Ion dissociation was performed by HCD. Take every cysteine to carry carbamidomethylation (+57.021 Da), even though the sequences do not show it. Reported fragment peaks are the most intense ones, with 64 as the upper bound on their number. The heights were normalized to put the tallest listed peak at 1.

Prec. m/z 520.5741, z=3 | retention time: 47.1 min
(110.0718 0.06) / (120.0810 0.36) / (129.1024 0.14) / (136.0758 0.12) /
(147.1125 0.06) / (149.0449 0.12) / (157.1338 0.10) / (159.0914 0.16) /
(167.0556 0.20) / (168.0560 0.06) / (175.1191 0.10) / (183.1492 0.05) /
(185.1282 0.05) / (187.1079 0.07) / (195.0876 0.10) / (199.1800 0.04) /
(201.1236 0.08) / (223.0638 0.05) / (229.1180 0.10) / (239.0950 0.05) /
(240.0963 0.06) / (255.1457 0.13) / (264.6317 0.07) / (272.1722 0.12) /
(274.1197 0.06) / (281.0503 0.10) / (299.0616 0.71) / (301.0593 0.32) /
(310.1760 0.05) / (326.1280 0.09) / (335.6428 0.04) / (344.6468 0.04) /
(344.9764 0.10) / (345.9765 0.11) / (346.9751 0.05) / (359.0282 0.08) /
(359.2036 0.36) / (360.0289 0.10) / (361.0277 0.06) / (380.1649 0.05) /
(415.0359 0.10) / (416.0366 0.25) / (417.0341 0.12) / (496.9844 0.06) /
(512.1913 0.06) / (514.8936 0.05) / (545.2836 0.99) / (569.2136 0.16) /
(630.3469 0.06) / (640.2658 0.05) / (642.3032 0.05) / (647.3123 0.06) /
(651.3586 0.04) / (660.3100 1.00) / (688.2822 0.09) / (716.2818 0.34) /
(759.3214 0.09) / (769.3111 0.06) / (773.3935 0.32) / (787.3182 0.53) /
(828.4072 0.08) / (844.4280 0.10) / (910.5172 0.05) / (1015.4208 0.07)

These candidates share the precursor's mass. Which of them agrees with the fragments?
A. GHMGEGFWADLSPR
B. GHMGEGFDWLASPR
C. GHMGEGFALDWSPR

Best fit: C

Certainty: 0.99
Explained peaks:
- 175.1191: y1 +R
- 272.1722: y2 +P
- 359.2036: y3 +S
- 545.2836: y4 +W
- 660.3100: y5 +D
- 773.3935: y6 +L
- 844.4280: y7 +A
- 195.0876: b2 +GH
- 326.1280: b3 +M
- 512.1913: b5 +GE
- 569.2136: b6 +G
- 716.2818: b7 +F
- 787.3182: b8 +A
- 1015.4208: b10 +LD
- 255.1457: y2-NH3
- 264.6317: y4-NH3 2+
- 642.3032: y5-H2O
- 769.3111: b8-H2O
- 688.2822: a7
- 759.3214: a8
- 514.8936: precursor-NH3 3+
- 157.1338: int. AL-CO
- 185.1282: int. AL
- 201.1236: int. LD-CO
- 229.1180: int. LD
- 274.1197: int. WS
- 110.0718: Imm-H
- 120.0810: Imm-F
- 159.0914: Imm-W